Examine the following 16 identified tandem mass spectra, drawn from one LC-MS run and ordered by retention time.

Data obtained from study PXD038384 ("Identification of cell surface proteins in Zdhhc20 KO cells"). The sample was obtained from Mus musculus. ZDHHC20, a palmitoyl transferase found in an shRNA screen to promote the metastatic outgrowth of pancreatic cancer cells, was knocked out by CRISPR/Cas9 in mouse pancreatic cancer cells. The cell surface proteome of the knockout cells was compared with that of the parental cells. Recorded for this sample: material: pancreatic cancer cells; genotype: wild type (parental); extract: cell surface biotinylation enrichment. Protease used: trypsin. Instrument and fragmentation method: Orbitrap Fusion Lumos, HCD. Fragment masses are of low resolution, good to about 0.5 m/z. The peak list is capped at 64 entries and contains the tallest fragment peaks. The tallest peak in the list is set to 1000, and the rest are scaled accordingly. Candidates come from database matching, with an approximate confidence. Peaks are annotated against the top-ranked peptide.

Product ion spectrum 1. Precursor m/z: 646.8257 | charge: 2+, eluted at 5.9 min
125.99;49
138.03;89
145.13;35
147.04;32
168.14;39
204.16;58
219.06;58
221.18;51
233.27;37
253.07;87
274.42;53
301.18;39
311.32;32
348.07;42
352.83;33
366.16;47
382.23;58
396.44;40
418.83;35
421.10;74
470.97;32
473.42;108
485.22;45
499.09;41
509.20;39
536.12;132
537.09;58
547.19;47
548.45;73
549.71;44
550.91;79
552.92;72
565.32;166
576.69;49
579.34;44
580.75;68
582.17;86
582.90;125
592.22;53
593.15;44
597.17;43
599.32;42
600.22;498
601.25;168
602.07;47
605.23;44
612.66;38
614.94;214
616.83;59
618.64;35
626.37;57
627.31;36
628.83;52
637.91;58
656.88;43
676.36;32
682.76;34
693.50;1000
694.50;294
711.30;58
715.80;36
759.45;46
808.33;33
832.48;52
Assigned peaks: y1 at 147.04 | y6 at 693.50 | y8^2+ at 473.42 | b2 at 219.06 | b3 at 348.07 | b4 at 485.22 | b5 at 600.22 | y5-NH3 at 579.34 | b5-H2O at 582.17 | b5 isotope at 601.25 | y6 isotope at 694.50
Peptide call: M(ox)AEHDPPPVRK - 95%
Modifications: oxidation on M1
Elemental formula: C55H89N17O17S
Source protein: Interferon gamma receptor 1 (Ifngr1, P15261)

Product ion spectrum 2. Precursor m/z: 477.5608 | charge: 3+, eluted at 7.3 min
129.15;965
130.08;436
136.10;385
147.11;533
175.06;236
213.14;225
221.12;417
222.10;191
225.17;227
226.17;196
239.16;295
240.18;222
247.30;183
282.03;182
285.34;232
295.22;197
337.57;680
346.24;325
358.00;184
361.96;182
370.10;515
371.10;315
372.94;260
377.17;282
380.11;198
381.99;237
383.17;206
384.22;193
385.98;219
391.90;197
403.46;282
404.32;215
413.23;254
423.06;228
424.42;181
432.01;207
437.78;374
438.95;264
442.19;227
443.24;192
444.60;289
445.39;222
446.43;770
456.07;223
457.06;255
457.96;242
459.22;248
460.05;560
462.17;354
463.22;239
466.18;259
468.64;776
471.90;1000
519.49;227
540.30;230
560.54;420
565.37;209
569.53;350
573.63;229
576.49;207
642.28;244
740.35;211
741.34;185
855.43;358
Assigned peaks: y1 at 147.11 | y3 at 377.17 | y4 at 540.30 | y6 at 740.35 | y7 at 855.43 | y10^2+ at 573.63 | b2 at 285.34 | b5 at 576.49 | b6^2+ at 346.24 | b7^2+ at 381.99 | b8^2+ at 446.43 | y1-H2O at 129.15 | p-H2O^3+ at 471.90 | immonium Y at 136.10
Peptide call: QRHGPDAEYTEK - 99%
Modifications: none
Elemental formula: C60H91N19O22
Source protein: Ephrin type-B receptor 3 (Ephb3, P54754)

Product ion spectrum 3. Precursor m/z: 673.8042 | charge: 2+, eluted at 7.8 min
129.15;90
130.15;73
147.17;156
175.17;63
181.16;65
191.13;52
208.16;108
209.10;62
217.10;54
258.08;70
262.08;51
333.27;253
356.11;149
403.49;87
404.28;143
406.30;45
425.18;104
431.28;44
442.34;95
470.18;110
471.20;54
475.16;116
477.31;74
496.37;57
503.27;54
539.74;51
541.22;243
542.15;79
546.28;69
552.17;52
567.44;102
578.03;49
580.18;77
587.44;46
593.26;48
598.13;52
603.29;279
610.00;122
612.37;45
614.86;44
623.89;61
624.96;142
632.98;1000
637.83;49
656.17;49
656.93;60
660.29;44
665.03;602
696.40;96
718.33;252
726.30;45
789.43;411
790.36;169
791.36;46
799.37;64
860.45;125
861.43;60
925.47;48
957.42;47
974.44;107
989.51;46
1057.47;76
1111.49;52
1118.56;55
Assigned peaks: y1 at 147.17 | y3 at 333.27 | y4 at 404.28 | y5 at 475.16 | y6 at 546.28 | y7 at 603.29 | y8 at 718.33 | y9 at 789.43 | y10 at 860.45 | y11 at 974.44 | y13^2+ at 610.00 | y1-H2O at 129.15 | y11-NH3 at 957.42 | b2-H2O at 208.16 | b3-NH3 at 356.11 | b4-NH3 at 470.18 | b5-NH3 at 541.22 | b6-NH3 at 612.37 | b7-H2O at 726.30 | b10-H2O at 925.47 | p-H2O^2+ at 665.03 | b5-NH3 isotope at 542.15 | y9 isotope at 790.36 | y10 isotope at 861.43
Peptide call: QPM(ox)NAADGAAAGEK - 99%
Modifications: oxidation on M3
Elemental formula: C53H87N17O22S
Source protein: Amino acid transporter heavy chain SLC3A2 (Slc3a2, P10852)

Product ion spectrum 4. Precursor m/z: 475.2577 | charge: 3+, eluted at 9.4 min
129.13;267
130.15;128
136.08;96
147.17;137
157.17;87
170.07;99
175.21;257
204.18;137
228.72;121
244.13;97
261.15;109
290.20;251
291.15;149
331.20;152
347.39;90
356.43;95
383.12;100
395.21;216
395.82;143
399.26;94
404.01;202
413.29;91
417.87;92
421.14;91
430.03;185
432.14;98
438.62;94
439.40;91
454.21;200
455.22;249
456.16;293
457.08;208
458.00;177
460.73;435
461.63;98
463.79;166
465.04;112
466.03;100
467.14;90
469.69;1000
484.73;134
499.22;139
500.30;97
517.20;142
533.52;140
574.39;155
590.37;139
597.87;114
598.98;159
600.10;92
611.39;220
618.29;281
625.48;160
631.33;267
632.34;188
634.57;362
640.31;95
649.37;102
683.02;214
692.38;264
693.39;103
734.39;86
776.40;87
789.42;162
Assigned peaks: y1 at 175.21 | y4 at 456.16 | y7^2+ at 404.01 | y8^2+ at 454.21 | y11^2+ at 598.98 | y12^2+ at 634.57 | b4 at 430.03 | b5 at 517.20 | b6 at 618.29 | b9^2+ at 484.73 | b5-H2O at 499.22 | a1 at 129.13 | a3 at 331.20 | y10^2+ or b10^2+ at 533.52 | b12^2+ or y12-H2O^2+ at 625.48
Peptide call: RAMASTPPRPPSR - 99%
Modifications: none
Elemental formula: C59H102N22O17S
Source protein: Dual E2 ubiquitin-conjugating enzyme/E3 ubiquitin-protein ligase BIRC6 (Birc6, O88738)

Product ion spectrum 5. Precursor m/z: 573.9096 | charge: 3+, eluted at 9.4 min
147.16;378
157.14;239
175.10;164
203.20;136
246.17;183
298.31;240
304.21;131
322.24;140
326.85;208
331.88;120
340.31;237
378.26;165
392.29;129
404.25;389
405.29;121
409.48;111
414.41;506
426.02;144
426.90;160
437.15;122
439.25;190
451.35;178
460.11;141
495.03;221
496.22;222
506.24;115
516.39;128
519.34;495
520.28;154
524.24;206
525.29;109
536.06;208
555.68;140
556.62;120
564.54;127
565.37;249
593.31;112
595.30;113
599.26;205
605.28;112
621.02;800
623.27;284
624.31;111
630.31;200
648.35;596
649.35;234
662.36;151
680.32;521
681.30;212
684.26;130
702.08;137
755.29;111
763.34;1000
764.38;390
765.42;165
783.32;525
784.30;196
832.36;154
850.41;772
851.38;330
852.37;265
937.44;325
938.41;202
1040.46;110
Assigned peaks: y1 at 147.16 | y2 at 246.17 | y4 at 404.25 | y5 at 519.34 | y6 at 648.35 | y7 at 763.34 | y8 at 850.41 | y8^2+ at 426.02 | y9 at 937.44 | y10 at 1040.46 | b3 at 322.24 | b5 at 524.24 | b6 at 623.27 | b7 at 680.32 | b8 at 783.32 | b8^2+ at 392.29 | y6-H2O at 630.31 | b3-H2O at 304.21 | b5-H2O at 506.24 | b6-H2O at 605.28 | b9-H2O^2+ at 426.90 | a2 at 157.14 | a5 at 496.22 | a6 at 595.30 | y4 isotope at 405.29 | y5 isotope at 520.28 | b6 isotope at 624.31 | y6 isotope at 649.35 | b7 isotope at 681.30 | y7 isotope at 764.38 | b8 isotope at 784.30 | y8 isotope at 851.38 | y9 isotope at 938.41
Peptide call: SPHSDVGCSSDEDGTVK - 99%
Modifications: none
Elemental formula: C67H106N20O31S
Source protein: Inactive tyrosine-protein kinase transmembrane receptor ROR1 (Ror1, Q9Z139)

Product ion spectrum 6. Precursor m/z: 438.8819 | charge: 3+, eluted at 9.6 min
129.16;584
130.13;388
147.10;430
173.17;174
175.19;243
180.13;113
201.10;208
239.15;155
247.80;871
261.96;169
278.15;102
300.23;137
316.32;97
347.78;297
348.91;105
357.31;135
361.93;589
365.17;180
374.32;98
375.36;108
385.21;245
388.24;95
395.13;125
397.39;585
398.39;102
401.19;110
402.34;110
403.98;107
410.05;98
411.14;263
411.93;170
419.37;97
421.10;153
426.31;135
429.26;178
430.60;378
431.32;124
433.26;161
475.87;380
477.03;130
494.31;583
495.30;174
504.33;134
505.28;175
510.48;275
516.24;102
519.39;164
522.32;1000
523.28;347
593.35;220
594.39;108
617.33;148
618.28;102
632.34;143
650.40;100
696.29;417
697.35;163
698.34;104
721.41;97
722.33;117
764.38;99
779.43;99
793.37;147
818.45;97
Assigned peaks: y1 at 147.10 | y2 at 278.15 | y3 at 365.17 | y4 at 494.31 | y4^2+ at 247.80 | y5 at 593.35 | y6 at 696.29 | y7 at 793.37 | y7^2+ at 397.39 | b3 at 385.21 | b4 at 522.32 | b6 at 722.33 | b6^2+ at 361.93 | b7^2+ at 411.14 | b8^2+ at 475.87 | b9^2+ at 519.39 | b2-NH3 at 239.15 | b4-NH3 at 505.28 | y4 isotope at 495.30 | b4 isotope at 523.28 | y5 isotope at 594.39 | y6 isotope at 697.35
Peptide call: VREHPCVESMK - 99%
Modifications: none
Elemental formula: C54H91N17O17S2
Source protein: TGF-beta receptor type-2 (Tgfbr2, Q62312)

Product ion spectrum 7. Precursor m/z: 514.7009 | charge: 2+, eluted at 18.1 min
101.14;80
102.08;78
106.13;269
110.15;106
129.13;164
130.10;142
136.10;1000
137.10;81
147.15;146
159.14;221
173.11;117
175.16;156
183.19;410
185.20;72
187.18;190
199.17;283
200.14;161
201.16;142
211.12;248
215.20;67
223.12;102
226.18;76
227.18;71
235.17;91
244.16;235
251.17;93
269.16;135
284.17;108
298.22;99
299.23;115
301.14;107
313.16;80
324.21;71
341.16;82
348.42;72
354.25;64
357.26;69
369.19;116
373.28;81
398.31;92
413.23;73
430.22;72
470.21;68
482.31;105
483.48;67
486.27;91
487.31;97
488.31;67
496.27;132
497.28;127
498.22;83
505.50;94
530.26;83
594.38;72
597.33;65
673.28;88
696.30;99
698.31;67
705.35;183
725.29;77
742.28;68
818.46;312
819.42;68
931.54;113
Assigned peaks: y1 at 106.13 | y2 at 269.16 | b2 at 301.14 | b3 at 430.22 | b5 at 673.28 | y2-H2O at 251.17 | b2-NH3 at 284.17 | b3-NH3 at 413.23 | b6-H2O at 742.28 | immonium Y at 136.10
Peptide call: WNENESYS - 98%
Modifications: none
Elemental formula: C44H57N11O18
Source protein: Integrin alpha-6 (Itga6, Q61739)

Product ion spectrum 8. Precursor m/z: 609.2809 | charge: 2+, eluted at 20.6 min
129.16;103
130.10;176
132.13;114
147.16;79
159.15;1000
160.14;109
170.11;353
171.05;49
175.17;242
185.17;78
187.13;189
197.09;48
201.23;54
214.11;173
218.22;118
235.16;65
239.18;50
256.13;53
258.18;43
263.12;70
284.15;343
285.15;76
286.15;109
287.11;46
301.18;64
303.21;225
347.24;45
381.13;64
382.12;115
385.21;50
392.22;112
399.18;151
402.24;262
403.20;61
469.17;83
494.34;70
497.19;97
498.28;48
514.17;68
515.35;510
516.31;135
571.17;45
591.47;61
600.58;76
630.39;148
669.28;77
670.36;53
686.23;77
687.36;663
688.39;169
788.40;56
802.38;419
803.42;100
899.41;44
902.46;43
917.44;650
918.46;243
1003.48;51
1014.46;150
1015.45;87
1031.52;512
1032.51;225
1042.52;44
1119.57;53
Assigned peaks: y1 at 175.17 | y2 at 303.21 | y3 at 402.24 | y4 at 515.35 | y5 at 630.39 | y6 at 687.36 | y7 at 802.38 | y8 at 917.44 | y9 at 1031.52 | b2 at 301.18 | y2-NH3 at 286.15 | y3-NH3 at 385.21 | y8-H2O at 899.41 | y9-NH3 at 1014.46 | b2-NH3 at 284.15 | b3-NH3 at 399.18 | b4-NH3 at 514.17 | b5-NH3 at 571.17 | b6-NH3 at 686.23 | a7 at 788.40 | y3 isotope at 403.20 | y4 isotope at 516.31 | y6 isotope at 688.39 | y7 isotope at 803.42 | y8 isotope at 918.46 | y9-NH3 isotope at 1015.45 | y9 isotope at 1032.51
Peptide call: WNDDGDLVQR - 99%
Modifications: none
Elemental formula: C51H76N16O19
Source protein: Retinoic acid early-inducible protein 1-gamma (Raet1c, O08604)

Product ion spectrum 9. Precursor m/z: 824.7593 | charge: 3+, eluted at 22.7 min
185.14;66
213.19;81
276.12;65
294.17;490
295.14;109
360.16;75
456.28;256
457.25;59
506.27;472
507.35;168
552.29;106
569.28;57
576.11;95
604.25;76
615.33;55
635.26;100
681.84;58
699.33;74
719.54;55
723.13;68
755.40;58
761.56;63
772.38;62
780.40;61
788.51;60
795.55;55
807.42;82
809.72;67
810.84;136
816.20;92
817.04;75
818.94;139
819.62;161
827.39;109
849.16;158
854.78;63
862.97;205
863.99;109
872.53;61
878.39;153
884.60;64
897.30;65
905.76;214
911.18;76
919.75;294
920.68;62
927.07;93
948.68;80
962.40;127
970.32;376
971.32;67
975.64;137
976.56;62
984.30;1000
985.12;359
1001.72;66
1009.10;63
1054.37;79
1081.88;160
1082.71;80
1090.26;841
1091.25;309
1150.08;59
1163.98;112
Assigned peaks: y2 at 294.17 | y4 at 506.27 | y5 at 635.26 | y18^2+ at 1009.10 | b4 at 456.28 | b6 at 699.33 | b8 at 884.60 | b10^2+ at 569.28 | b15^2+ at 827.39 | b15^3+ at 552.29 | b16^2+ at 862.97 | b17^2+ at 919.75 | b18^2+ at 984.30 | b20^2+ at 1090.26 | b21^2+ at 1163.98 | y2-H2O at 276.12 | b4 isotope at 457.25 | y4 isotope at 507.35
Peptide call: RIADENGKPRPAFSNALEPDFK - 90%
Modifications: none
Elemental formula: C109H170N32O34
Source protein: Dystroglycan 1 (Dag1, Q62165)

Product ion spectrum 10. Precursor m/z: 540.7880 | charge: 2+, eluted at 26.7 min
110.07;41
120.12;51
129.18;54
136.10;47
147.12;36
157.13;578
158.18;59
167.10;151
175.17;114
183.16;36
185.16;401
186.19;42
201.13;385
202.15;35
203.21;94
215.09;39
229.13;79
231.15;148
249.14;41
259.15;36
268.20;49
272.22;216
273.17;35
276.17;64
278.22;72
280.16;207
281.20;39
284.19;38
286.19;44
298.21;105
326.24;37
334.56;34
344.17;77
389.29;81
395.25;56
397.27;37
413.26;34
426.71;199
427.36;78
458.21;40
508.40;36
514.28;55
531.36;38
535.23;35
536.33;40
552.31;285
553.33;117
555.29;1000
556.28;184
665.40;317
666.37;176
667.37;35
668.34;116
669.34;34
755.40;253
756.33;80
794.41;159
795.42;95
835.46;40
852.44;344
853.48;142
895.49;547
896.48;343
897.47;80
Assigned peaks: y1 at 175.17 | y2 at 272.22 | y4 at 458.21 | y5 at 555.29 | y5^2+ at 278.22 | y6 at 668.34 | y7 at 755.40 | y8 at 852.44 | y8^2+ at 426.71 | b2 at 229.13 | b3 at 326.24 | b4 at 413.26 | y1-H2O at 157.13 | y8-NH3 at 835.46 | b4-H2O at 395.25 | a2 at 201.13 | a3 at 298.21 | y5 isotope at 556.28 | y6 isotope at 669.34 | y7 isotope at 756.33 | y8 isotope at 853.48
Peptide call: DLPSLPGEPR - 99%
Modifications: none
Elemental formula: C47H77N13O16
Source protein: Platelet endothelial aggregation receptor 1 (Pear1, Q8VIK5)

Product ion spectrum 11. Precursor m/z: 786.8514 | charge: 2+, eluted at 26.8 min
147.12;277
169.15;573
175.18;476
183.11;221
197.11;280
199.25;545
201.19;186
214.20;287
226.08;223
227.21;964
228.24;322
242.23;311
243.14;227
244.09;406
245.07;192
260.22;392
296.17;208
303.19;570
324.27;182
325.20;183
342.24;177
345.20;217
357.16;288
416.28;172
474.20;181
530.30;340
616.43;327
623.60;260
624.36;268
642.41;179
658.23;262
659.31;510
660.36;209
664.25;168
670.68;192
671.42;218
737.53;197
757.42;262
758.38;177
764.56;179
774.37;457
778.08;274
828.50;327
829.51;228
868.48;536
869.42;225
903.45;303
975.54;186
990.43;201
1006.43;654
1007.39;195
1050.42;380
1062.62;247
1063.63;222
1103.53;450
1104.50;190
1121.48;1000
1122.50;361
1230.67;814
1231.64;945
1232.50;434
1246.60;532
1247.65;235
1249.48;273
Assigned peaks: y1 at 175.18 | y2 at 303.19 | y3 at 416.28 | y4 at 530.30 | y5 at 659.31 | y6 at 774.37 | y7 at 903.45 | y8 at 1006.43 | y9 at 1121.48 | y10 at 1249.48 | b3 at 324.27 | a2 at 183.11 | a3 at 296.17 | p-H2O^2+ at 778.08 | y5 isotope at 660.36 | y8 isotope at 1007.39 | y9 isotope at 1122.50
Peptide call: (pyro)-QVIQDCEDENIQR - 99%
Modifications: cyclisation to pyroglutamate on the N-terminus
Elemental formula: C63H101N19O26S
Source protein: Integrin alpha-1 (Itga1, Q3V3R4)

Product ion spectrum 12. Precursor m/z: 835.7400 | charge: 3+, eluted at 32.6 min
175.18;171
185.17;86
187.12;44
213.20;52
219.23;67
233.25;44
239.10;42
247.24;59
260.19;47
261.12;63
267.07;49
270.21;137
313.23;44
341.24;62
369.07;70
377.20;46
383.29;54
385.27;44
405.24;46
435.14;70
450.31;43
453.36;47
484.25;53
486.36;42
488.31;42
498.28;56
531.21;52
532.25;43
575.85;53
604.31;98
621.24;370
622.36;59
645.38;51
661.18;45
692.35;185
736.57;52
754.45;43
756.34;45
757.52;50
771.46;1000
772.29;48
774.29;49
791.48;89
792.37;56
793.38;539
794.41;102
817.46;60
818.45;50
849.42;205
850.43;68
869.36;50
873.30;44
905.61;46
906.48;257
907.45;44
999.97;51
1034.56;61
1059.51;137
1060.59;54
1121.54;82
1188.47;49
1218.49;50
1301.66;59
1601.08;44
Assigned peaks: y1 at 175.18 | y5 at 621.24 | y6 at 692.35 | y7 at 793.38 | y8 at 906.48 | y9 at 1034.56 | y10 at 1121.54 | b2 at 247.24 | b9 at 905.61 | b14^2+ at 736.57 | y5-NH3 at 604.31 | b8-H2O at 774.29 | b15-H2O^2+ at 791.48 | a2 at 219.23 | y5 isotope at 622.36 | y7 isotope at 794.41
Peptide call: FVQGSTTALVCYNSQITAPYADR - 90%
Modifications: none
Elemental formula: C110H169N29O36S
Source protein: Junctional adhesion molecule A (F11r, O88792)

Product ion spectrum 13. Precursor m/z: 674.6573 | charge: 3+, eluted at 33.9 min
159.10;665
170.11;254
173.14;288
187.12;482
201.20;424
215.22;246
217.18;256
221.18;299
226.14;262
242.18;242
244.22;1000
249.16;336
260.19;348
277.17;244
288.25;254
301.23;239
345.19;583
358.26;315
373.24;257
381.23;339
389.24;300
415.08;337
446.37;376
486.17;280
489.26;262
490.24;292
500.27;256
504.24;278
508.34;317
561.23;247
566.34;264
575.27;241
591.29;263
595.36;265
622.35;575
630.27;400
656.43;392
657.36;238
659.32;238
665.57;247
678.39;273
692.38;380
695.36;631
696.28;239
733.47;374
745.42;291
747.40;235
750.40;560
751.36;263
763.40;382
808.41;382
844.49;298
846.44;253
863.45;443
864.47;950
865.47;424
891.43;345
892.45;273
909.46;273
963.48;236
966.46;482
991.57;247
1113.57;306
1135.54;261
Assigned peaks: y2 at 244.22 | y3 at 345.19 | y3^2+ at 173.14 | y4 at 508.34 | y5 at 622.35 | y6 at 750.40 | y7 at 863.45 | y8 at 966.46 | y9 at 1113.57 | b4 at 566.34 | b5 at 695.36 | b6 at 808.41 | b7 at 909.46 | y2-H2O at 226.14 | y4-H2O at 490.24 | y7-NH3 at 846.44 | b5-NH3 at 678.39 | b7-H2O at 891.43 | immonium W at 159.10 | b5 isotope at 696.28 | y6 isotope at 751.36
Peptide call: WQHNEITFCIQNYTPK - 99%
Modifications: none
Elemental formula: C92H132N24O26S
Source protein: Matrix metalloproteinase-14 (Mmp14, P53690)

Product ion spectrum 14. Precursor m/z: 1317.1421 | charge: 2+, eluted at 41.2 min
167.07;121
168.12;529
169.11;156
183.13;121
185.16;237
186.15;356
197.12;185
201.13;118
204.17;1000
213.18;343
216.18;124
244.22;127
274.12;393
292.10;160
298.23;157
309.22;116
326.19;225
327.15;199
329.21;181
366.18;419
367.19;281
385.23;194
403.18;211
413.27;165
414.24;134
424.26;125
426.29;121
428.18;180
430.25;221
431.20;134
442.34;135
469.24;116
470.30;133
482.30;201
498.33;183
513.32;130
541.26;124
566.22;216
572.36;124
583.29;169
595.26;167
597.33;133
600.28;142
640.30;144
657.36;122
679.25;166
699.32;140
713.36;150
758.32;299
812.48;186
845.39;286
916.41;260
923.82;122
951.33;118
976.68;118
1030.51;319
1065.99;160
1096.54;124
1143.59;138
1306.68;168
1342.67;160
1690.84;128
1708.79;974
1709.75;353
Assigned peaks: y3 at 367.19 | y4 at 482.30 | y5 at 595.26 | y6 at 758.32 | y7 at 845.39 | y8 at 916.41 | y9 at 1030.51 | y10 at 1143.59 | y11 at 1306.68 | y15 at 1708.79 | b2 at 213.18 | b3 at 326.19 | b4 at 413.27 | b5 at 541.26 | b6 at 640.30 | b8 at 812.48 | y2-H2O at 292.10 | a2 at 185.16 | a3 at 298.23 | a4 at 385.23 | a5 at 513.32 | y15 isotope at 1709.75
Peptide call: VILSQVDGIPCSDYINASYIDGYK - 99%
Modifications: none
Elemental formula: C118H181N27O39S
Source protein: Receptor-type tyrosine-protein phosphatase epsilon (Ptpre, P49446)

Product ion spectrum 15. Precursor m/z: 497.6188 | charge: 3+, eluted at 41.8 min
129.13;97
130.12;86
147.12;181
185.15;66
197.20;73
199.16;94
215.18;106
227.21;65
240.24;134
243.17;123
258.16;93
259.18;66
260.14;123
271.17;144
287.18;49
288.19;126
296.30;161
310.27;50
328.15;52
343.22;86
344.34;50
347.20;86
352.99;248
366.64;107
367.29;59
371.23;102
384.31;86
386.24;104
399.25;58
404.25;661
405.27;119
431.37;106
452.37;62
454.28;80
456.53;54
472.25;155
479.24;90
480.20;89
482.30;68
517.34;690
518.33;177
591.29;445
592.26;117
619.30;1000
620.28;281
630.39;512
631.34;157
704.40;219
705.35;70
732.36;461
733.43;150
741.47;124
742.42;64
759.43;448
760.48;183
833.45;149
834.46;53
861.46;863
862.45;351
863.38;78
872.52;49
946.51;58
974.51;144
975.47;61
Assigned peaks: y1 at 147.12 | y3 at 347.20 | y4 at 404.25 | y5 at 517.34 | y6 at 630.39 | y7 at 759.43 | y8 at 872.52 | b2 at 288.19 | b4 at 472.25 | b5 at 619.30 | b5^2+ at 310.27 | b6 at 732.36 | b6^2+ at 366.64 | b7 at 861.46 | b7^2+ at 431.37 | b8 at 974.51 | y1-H2O at 129.13 | y2-NH3 at 243.17 | y4-H2O at 386.24 | y7-H2O at 741.47 | y7-H2O^2+ at 371.23 | b2-NH3 at 271.17 | a5 at 591.29 | y2 or a2 at 260.14 | b8-NH3^2+ or b8-H2O^2+ at 479.24 | y4 isotope at 405.27 | y5 isotope at 518.33 | b5 isotope at 620.28 | y6 isotope at 631.34 | b6 isotope at 733.43 | y7 isotope at 760.48 | b7 isotope at 862.45 | b8 isotope at 975.47
Peptide call: MRPSFLEIIGSIK - 99%
Modifications: none
Elemental formula: C68H115N17O18S
Source protein: Insulin-like growth factor 1 receptor (Igf1r, Q60751)

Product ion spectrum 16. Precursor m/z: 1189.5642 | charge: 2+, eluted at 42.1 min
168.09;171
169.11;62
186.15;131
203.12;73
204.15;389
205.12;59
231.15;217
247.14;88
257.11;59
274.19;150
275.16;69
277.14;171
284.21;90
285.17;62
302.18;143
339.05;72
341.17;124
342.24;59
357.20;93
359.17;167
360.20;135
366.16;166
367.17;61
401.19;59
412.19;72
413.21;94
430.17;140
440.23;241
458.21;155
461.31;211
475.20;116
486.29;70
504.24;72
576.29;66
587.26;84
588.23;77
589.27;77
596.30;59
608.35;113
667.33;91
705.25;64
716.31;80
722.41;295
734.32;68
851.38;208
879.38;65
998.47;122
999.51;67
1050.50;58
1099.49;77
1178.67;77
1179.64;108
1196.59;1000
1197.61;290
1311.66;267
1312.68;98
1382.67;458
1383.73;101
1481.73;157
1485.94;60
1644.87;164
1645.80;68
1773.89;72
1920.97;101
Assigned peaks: y4 at 360.20 | y5 at 461.31 | y6 at 608.35 | y7 at 722.41 | y8 at 851.38 | y9 at 998.47 | y10 at 1099.49 | y11 at 1196.59 | y12 at 1311.66 | y13 at 1382.67 | y14 at 1481.73 | y15 at 1644.87 | y16 at 1773.89 | y17 at 1920.97 | b2 at 231.15 | b3 at 302.18 | b4 at 359.17 | b5 at 458.21 | b7 at 734.32 | y7-NH3 at 705.25 | y11-H2O at 1178.67 | y11-NH3 at 1179.64 | b3-H2O at 284.21 | b4-H2O at 341.17 | b5-H2O at 440.23 | b6-H2O at 587.26 | b7-H2O at 716.31 | b8-H2O at 879.38 | b10-NH3 at 1050.50 | a2 at 203.12 | a3 at 274.19 | a5 at 430.17 | y9 isotope at 999.51 | y11 isotope at 1197.61 | y12 isotope at 1312.68 | y13 isotope at 1383.73 | y15 isotope at 1645.80
Peptide call: TEAGVFEYVADPTFENFTGGVK - 99%
Modifications: none
Elemental formula: C109H156N24O36